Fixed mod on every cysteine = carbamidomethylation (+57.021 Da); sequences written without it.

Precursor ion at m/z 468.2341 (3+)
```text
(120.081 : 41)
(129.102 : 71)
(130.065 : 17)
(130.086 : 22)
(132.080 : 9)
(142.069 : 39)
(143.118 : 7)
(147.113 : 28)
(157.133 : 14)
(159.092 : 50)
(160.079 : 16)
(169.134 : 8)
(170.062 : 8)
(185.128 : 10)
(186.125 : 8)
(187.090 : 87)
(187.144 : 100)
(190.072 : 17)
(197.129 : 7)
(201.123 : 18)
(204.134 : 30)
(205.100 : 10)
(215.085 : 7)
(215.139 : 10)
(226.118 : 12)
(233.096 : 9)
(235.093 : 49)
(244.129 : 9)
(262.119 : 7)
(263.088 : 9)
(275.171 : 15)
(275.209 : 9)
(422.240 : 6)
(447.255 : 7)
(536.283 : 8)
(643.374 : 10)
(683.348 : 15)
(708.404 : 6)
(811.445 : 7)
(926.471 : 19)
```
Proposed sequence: MMTIDKFNFAGK [0.99]
Chemical formula: C63H99N15O17S2
Precursor error: +1.4 ppm
Bond coverage: 9 of 11
Observed mass: 1401.680 Da
Order not shown by the fragments: T3-I4
Assigned peaks:
```text
(120.081 : 41) <imm(F)>
(129.102 : 71) <y_1-H2O+>
(130.065 : 17) <n/a>
(130.086 : 22) <y_1-NH3+>
(132.080 : 9) <n/a>
(142.069 : 39) <n/a>
(143.118 : 7) <n/a>
(147.113 : 28) <y_1+>
(157.133 : 14) <n/a>
(159.092 : 50) <n/a>
(160.079 : 16) <n/a>
(169.134 : 8) <n/a>
(170.062 : 8) <n/a>
(185.128 : 10) <n/a>
(186.125 : 8) <y_2-H2O+>
(187.090 : 87) <n/a>
(187.144 : 100) <n/a>
(190.072 : 17) <n/a>
(197.129 : 7) <n/a>
(201.123 : 18) <n/a>
(204.134 : 30) <y_2+>
(205.100 : 10) <n/a>
(215.085 : 7) <n/a>
(215.139 : 10) <n/a>
(226.118 : 12) <n/a>
(233.096 : 9) <n/a>
(235.093 : 49) <a_2+>
(244.129 : 9) <n/a>
(262.119 : 7) <n/a>
(263.088 : 9) <b_2+>
(275.171 : 15) <y_3+>
(275.209 : 9) <n/a>
(422.240 : 6) <y_4+>
(447.255 : 7) <n/a>
(536.283 : 8) <y_5+>
(643.374 : 10) <n/a>
(683.348 : 15) <y_6+>
(708.404 : 6) <n/a>
(811.445 : 7) <y_7+>
(926.471 : 19) <y_8+>
```

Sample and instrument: Enzymatic digestion was performed using trypsin. MS instrument: Q Exactive HF | fragmentation: HCD.